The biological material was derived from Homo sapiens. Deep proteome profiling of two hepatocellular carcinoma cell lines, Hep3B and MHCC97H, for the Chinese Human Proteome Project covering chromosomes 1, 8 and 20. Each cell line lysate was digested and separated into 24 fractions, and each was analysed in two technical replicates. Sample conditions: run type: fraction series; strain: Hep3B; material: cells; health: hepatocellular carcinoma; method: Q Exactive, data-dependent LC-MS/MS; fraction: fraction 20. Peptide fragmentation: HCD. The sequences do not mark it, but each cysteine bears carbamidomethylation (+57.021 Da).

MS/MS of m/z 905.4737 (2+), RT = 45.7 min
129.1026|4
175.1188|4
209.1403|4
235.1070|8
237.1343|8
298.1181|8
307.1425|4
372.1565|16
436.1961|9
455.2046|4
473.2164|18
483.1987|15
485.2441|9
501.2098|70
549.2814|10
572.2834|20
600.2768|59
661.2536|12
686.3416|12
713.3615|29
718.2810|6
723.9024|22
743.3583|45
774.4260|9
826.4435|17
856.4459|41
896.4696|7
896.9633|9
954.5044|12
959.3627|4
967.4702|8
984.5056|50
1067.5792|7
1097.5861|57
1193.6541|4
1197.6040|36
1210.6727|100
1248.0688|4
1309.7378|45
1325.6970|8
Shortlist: {"DFTHVLLQLGHLCTR": "99%"}
Modified residues: only the fixed ones
Calculated monoisotopic mass: 1808.9356 Da
Bonds covered: 12 of 14
Protein: SH3 domain and tetratricopeptide repeat-containing protein 1 (SH3TC1, Q8TE82)
Location: 944-958
Protein's organism: Homo sapiens
Order taken from the database: D1-F2, C13-T14
Fragment matches:
129.1026|4 [?]
175.1188|4 [y1]
209.1403|4 [internal HV-CO]
235.1070|8 [a2]
237.1343|8 [internal HV]
298.1181|8 [?]
307.1425|4 [?]
372.1565|16 [?]
436.1961|9 [y3]
455.2046|4 [?]
473.2164|18 [a4]
483.1987|15 [b4-H2O]
485.2441|9 [?]
501.2098|70 [b4]
549.2814|10 [y4]
572.2834|20 [a5]
600.2768|59 [b5]
661.2536|12 [?]
686.3416|12 [y5]
713.3615|29 [b6]
718.2810|6 [?]
723.9024|22 [y12++]
743.3583|45 [y6]
774.4260|9 [y13++]
826.4435|17 [b7]
856.4459|41 [y7]
896.4696|7 [precursor-H2O++]
896.9633|9 [precursor-NH3++]
954.5044|12 [b8]
959.3627|4 [?]
967.4702|8 [y8-NH3]
984.5056|50 [y8]
1067.5792|7 [b9]
1097.5861|57 [y9]
1193.6541|4 [y10-NH3]
1197.6040|36 [?]
1210.6727|100 [y10]
1248.0688|4 [?]
1309.7378|45 [y11]
1325.6970|8 [?]